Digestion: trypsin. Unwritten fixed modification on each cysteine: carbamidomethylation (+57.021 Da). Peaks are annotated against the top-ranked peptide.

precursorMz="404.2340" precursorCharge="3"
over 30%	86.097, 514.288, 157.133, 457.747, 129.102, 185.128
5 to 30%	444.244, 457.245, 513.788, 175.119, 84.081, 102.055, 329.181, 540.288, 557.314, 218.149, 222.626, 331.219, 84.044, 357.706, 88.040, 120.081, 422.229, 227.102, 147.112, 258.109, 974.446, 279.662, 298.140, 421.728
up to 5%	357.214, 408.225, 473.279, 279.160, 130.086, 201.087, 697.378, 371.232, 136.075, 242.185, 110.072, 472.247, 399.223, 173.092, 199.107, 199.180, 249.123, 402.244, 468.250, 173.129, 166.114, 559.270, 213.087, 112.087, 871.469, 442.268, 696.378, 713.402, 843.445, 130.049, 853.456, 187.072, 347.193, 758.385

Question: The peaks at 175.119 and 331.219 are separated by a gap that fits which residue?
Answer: For a gap of 156.100, the match is arginine (R), with residue mass 156.101.

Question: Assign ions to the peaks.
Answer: 175.119 y(1) +R, 331.219 y(2) +R, 166.114 y(2)++, 557.314 y(4) +PE, 279.160 y(4)++, 713.402 y(6) +GV, 421.728 y(7)++ +E, 457.245 y(8)++ +A, 513.788 y(9)++ +I, 185.128 b(2) +AI, 540.288 y(4)-NH3, 696.378 y(6)-NH3, 157.133 a(2), 173.092 internal AE-CO, 187.072 internal EG, 199.107 internal PE-CO, 201.087 internal AE, 227.102 internal PE, 258.109 internal AEG, 84.044 immonium E-H2O, 86.097 immonium L/I, 102.055 immonium E, 112.087 immonium R-NH3

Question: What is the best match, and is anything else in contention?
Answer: AIIAEGVPERR
Est. probability: 0.99
Other possibilities: none

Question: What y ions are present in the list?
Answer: y1, y2, y4, y6, y7, y8 and y9.

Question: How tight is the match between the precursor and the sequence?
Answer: Using the theoretical m/z of 404.2349, one obtains an error of -2.3 ppm.

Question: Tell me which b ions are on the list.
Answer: b2.